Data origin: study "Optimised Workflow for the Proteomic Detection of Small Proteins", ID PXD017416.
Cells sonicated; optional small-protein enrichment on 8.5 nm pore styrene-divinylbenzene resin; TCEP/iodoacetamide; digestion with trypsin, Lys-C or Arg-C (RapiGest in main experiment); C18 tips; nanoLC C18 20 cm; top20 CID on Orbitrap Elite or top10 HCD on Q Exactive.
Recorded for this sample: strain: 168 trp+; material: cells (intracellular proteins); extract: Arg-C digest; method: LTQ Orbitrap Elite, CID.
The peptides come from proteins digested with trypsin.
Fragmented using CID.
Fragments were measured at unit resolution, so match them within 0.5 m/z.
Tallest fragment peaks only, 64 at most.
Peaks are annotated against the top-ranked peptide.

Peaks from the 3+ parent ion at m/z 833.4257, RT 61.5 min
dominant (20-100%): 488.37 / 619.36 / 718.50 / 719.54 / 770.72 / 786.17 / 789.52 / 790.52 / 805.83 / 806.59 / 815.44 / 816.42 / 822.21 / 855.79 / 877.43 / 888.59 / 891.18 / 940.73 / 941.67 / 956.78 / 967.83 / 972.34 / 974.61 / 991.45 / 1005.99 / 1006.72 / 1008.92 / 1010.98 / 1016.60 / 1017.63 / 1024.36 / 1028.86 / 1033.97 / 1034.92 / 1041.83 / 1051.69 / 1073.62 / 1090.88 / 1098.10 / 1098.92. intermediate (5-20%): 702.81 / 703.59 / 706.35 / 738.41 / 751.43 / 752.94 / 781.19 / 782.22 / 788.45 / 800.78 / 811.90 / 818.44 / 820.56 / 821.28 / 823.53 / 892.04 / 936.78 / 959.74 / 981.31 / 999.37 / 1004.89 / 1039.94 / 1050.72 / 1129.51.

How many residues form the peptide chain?
24 residues in total.

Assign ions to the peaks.
mz,ion
488.37,y4
619.36,y5 +M
718.50,y6 +V
789.52,y7 +A
888.59,y8 +V
959.74,y9 +A
1016.60,y10 +G
706.35,b13++
770.72,b15++ +AG
805.83,b16++ +A
855.79,b17++ +V
891.18,b18++ +A
940.73,b19++ +V
1005.99,b20++ +M
1041.83,b21++ +A
1098.10,b22++ +L
719.54,y6 M+1
790.52,y7 M+1
1017.63,y10 M+1

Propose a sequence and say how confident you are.
#1 DVINAEQAKIAEEAGAVAVMALER: highly likely